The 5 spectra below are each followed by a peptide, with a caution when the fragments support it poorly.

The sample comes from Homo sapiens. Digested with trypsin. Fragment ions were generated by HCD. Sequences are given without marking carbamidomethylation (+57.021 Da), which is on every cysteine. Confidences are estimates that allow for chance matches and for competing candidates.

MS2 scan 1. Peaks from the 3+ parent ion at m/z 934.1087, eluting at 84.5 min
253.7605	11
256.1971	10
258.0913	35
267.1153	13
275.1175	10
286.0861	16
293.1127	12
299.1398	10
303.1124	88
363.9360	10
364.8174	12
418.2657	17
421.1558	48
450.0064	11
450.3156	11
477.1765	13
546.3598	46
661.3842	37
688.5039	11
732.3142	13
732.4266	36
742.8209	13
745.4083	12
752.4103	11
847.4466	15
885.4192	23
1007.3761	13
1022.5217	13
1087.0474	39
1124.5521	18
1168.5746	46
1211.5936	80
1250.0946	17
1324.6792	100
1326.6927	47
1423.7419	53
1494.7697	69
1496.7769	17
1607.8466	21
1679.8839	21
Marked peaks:
| m/z | ion |
|---|---|
| 418.27 | y4 |
| 546.36 | y5 +K |
| 661.38 | y6 +N[+0.9840] |
| 732.43 | y7 +A |
| 847.45 | y8 +D |
| 1124.55 | y10 +NY |
| 1211.59 | y11 +S |
| 1324.68 | y12 +L |
| 1423.74 | y13 +V |
| 1494.77 | y14 +A |
| 1607.85 | y15 +L |
| 303.11 | b3 +GNM |
| 286.09 | b3-NH3 |
| 275.12 | a3 |
| 293.11 | int(YE) |
Sequences that fit: {"GNMYYENSYALAVLSNYDAN[+0.9840]KTGLK": "99%"}
Theoretical neutral mass: 2799.3062 Da | Matched intensity: 56% | Bonds covered: 12 of 24 | Protein match: Epidermal growth factor receptor (EGFR, P00533) | Protein positions: 109-133 | Protein's organism: Homo sapiens

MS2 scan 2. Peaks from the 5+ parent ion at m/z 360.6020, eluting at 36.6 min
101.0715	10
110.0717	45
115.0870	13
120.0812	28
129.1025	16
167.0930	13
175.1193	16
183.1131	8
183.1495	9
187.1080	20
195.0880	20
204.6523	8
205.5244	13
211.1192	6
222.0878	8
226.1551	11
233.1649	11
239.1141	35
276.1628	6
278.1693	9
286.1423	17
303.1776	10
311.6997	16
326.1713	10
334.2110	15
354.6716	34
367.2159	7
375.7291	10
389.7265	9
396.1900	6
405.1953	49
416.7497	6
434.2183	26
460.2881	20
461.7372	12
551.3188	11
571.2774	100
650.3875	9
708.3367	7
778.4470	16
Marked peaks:
| m/z | ion |
|---|---|
| 175.12 | y1 +R |
| 303.18 | y2 +Q |
| 434.22 | y3 +M |
| 571.28 | y4 +H |
| 286.14 | y4++ |
| 708.34 | y5 +H |
| 354.67 | y5++ |
| 405.20 | y6++ +T |
| 461.74 | y7++ +I |
| 226.16 | b2 +PK |
| 551.32 | b5 +PID |
| 276.16 | b5++ |
| 650.39 | b6 +V |
| 778.45 | b7 +Q |
| 389.73 | b7++ |
| 396.19 | y6-H2O++ |
| 211.12 | int(TH-CO) |
| 239.11 | int(TH) |
| 326.17 | int(PID) |
| 101.07 | Imm-Q |
| 110.07 | Imm-H |
Sequences that fit: {"PKPIDVQVITHHMQR": "99%"}
Theoretical neutral mass: 1797.9672 Da | Matched intensity: 64% | Bonds covered: 11 of 14 | Protein match: Actin-related protein 3 (ACTR3, P61158) | Protein positions: 360-374 | Protein's organism: Homo sapiens

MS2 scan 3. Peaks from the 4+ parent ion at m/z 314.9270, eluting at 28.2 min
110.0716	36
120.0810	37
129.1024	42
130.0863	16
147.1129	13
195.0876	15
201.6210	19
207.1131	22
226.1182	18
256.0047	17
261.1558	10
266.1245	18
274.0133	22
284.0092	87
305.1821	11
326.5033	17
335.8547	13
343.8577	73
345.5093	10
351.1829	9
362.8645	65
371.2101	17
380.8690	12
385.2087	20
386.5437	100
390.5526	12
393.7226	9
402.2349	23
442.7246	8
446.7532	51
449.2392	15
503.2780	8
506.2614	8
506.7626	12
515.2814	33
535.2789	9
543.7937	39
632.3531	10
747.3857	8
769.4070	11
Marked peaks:
| m/z | ion |
|---|---|
| 147.11 | y1 +K |
| 261.16 | y2 +N |
| 446.75 | y7++ |
| 515.28 | y8++ +H |
| 343.86 | y8+++ |
| 543.79 | y9++ +G |
| 362.86 | y9+++ |
| 386.54 | y10+++ +A |
| 129.10 | y1-H2O |
| 130.09 | y1-NH3 |
| 535.28 | y9-NH3++ |
| 195.09 | int(GH) |
| 266.12 | int(AGH) |
| 110.07 | Imm-H |
| 120.08 | Imm-F |
Sequences that fit: {"VAGHLRSFQNK": "99%"}
Theoretical neutral mass: 1255.6786 Da | Matched intensity: 57% | Bonds covered: 6 of 10 | Protein match: Replication protein A 32 kDa subunit (RPA2, P15927) | Protein positions: 128-138 | Protein's organism: Homo sapiens

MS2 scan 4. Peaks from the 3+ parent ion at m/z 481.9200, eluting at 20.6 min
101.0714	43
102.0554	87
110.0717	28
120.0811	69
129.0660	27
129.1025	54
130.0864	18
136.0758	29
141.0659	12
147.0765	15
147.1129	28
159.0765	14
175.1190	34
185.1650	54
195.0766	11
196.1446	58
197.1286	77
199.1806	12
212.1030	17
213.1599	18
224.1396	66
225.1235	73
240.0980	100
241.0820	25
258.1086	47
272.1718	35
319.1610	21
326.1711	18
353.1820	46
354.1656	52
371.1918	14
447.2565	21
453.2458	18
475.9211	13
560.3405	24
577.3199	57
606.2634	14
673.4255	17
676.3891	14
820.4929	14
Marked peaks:
| m/z | ion |
|---|---|
| 147.11 | y1 +K |
| 319.16 | y3 +GD |
| 447.26 | y4 +K |
| 560.34 | y5 +I |
| 673.43 | y6 +L |
| 820.49 | y7 +F |
| 129.10 | y1-H2O |
| 130.09 | y1-NH3 |
| 606.26 | b6-H2O |
| 101.07 | a1 |
| 475.92 | p-H2O+++ |
| 110.07 | Imm-H |
| 120.08 | Imm-F |
Sequences that fit: {"QGHN[+0.9840]SVFLIKGDK": "50%", "Q[+0.9840]GHNSVFLIKGDK": "35%"}
Protein match: Hemopexin (HPX, P02790) | Protein positions: 103-115 | Protein's organism: Homo sapiens

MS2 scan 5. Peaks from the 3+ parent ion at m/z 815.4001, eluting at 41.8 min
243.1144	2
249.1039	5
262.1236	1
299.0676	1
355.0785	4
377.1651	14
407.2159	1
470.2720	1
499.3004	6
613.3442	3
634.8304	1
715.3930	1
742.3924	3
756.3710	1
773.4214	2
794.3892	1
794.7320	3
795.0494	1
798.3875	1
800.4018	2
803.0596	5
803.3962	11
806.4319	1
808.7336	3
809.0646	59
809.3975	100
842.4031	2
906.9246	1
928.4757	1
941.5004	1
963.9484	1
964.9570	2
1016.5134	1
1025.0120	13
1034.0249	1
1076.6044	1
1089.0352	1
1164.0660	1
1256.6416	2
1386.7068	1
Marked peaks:
| m/z | ion |
|---|---|
| 1016.51 | y19-H2O++ |
| 842.40 | b15-H2O++ |
| 906.92 | b16-H2O++ |
| 963.95 | b17-H2O++ |
| 809.06 | p-H2O+++ |
| 809.40 | p-NH3+++ |
Sequences that fit: {"QHQPCRPIGTPSGVWENPPSAK via the M+1 peak": "50%", "QHQ[+0.9840]PCRPIGTPSGVWENPPSAK": "5%"}